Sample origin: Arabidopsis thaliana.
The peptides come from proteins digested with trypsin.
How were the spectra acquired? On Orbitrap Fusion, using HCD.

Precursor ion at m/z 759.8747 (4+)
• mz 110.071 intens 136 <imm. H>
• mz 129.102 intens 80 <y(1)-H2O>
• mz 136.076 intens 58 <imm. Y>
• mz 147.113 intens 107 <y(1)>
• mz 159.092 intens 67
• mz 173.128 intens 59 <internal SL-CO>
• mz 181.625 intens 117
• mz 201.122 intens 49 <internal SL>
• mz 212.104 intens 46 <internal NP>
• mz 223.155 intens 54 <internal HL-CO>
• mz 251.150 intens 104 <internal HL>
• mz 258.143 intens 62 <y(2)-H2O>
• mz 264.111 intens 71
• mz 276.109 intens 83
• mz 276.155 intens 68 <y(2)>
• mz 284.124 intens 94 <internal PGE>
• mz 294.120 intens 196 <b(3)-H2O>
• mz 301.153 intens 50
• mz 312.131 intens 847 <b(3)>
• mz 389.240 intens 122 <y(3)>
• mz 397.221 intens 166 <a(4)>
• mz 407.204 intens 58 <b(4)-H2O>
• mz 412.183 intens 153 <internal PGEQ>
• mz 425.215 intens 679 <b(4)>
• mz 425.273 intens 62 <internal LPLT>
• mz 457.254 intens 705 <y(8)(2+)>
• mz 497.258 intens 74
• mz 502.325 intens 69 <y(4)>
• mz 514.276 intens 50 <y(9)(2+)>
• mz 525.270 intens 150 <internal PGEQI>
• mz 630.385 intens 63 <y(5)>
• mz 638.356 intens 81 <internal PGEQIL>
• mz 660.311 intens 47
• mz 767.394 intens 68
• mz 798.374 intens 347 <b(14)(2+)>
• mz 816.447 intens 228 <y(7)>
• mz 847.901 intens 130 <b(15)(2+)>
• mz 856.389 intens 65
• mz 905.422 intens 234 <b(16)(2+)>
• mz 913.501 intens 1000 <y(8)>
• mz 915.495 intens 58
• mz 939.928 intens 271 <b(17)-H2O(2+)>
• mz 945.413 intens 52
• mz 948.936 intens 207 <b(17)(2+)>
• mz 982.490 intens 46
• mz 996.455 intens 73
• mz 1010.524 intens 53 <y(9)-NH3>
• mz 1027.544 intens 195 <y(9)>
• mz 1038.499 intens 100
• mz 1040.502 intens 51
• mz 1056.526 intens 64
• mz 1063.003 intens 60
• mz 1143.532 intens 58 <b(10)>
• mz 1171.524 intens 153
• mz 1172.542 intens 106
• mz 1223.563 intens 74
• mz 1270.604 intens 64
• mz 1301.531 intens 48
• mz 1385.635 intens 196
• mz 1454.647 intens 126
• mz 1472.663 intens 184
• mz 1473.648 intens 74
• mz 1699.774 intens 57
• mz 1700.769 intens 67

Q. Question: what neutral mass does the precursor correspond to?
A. First m/z − 1.00728, then × 4: 3035.470 Da.

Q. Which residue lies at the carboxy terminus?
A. Lysine, i.e. K.

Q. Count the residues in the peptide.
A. 27 residues long.

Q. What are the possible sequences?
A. SSHLPLTEYDHSLDVDSLNPGEQILEK
Match confidence: confident
Other possibilities: none